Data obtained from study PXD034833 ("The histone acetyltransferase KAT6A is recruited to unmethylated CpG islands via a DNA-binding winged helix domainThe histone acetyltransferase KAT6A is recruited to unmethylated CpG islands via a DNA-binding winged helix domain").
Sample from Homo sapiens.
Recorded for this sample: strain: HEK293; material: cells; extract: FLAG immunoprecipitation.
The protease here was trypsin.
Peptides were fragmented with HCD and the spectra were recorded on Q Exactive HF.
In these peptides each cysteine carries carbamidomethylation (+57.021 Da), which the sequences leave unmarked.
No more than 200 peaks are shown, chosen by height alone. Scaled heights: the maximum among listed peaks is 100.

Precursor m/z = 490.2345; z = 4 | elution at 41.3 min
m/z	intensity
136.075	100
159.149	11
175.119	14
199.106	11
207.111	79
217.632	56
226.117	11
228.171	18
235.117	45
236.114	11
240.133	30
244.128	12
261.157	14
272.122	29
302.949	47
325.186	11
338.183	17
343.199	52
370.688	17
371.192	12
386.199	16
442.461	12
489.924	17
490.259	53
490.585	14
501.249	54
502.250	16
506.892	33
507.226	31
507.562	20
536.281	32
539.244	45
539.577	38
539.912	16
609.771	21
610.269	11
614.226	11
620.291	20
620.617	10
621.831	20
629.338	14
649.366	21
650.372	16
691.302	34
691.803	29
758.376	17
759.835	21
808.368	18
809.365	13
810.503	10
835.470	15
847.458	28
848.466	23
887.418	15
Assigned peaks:
y1 +R 175.119
y2 +Y 338.183
y3 +Y 501.249
y4 +K 629.338
y5 +E 758.376
y6 +E 887.418
y9++ +AEM 609.771
y10++ +Y 691.302
y11++ +H 759.835
y11+++ 506.892
y12++ +P 808.368
y12+++ 539.244
y14+++ +KD 620.291
b2 +VK 228.171
b3 +D 343.199
b6++ +PHY 370.688
b3-H2O 325.186
int PH 235.117
int KD 244.128
Imm-Y 136.075
b6++ iso1 371.192
y3 iso1 502.250
y11+++ iso1 507.226
y11+++ iso2 507.562
y12+++ iso1 539.577
y12+++ iso2 539.912
y9++ iso1 610.269
y10++ iso1 691.803
Possible sequences:
* VKDPHYAEMEEKYYR [99%]
Formula: C88H128N22O27S; Precursor error: +2.5 ppm; Bond coverage: 12 of 14; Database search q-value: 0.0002; Protein: Chromodomain-helicase-DNA-binding protein 3 (CHD3, Q12873); Residues: 609-623; Residues the ladder does not order: A7-M9